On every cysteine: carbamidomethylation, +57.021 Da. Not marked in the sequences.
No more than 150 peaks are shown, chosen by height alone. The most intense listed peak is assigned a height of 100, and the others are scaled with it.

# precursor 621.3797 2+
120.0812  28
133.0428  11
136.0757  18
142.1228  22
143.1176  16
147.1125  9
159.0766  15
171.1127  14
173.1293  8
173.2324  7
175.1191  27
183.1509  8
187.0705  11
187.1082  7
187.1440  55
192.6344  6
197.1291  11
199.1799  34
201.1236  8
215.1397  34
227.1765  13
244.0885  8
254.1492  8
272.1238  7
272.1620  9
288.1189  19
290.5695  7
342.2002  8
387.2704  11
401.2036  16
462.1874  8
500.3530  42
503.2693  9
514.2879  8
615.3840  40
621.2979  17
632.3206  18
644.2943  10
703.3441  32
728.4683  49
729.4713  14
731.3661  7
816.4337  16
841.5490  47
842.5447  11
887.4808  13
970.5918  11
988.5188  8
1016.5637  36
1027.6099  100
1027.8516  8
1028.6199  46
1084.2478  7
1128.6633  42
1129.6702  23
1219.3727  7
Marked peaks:
1027.6099: y9+
187.1440: a2+
728.4683: y6+
841.5490: y7+
1028.6199: y9+ iso1
1128.6633: y10+
500.3530: y4+
615.3840: y5+
215.1397: b2+
199.1799: internal LL-CO
175.1191: y1+
1129.6702: y10+ iso1
288.1189: internal TGE
401.2036: b4+
159.0766: internal TG
729.4713: y6+ iso1
227.1765: internal LL
187.0705: internal GE
197.1291: b2-H2O+
842.5447: y7+ iso1
387.2704: y3+
970.5918: y8+
272.1620: b3+
254.1492: b3-H2O+
514.2879: b5+
342.2002: internal LLD
Rank 1: ITGELLDIVIR, near certain
Modifications: none
Elemental formula: C56H100N14O17
Calculated mass: 1240.7391 Da
Error: +4.6 ppm
Intensity explained: 65%
Backbone bonds with an ion: 9 of 10
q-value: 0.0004
Observed mass: 1240.745 Da
Probable co-eluting peptide: AVCMLSNTTAIAEAWAR, 3+, precursor 622.31. Ions: b2+ 171.1127, b4+ 462.1874, y4+ 503.2693, y7+ 816.4337, y9+ 988.5188

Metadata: Sample conditions: organism: Turritopsis sp; material: early stolon; treatment: mechanical injury. Proteolytic enzyme: trypsin. Acquired on LTQ Orbitrap with HCD.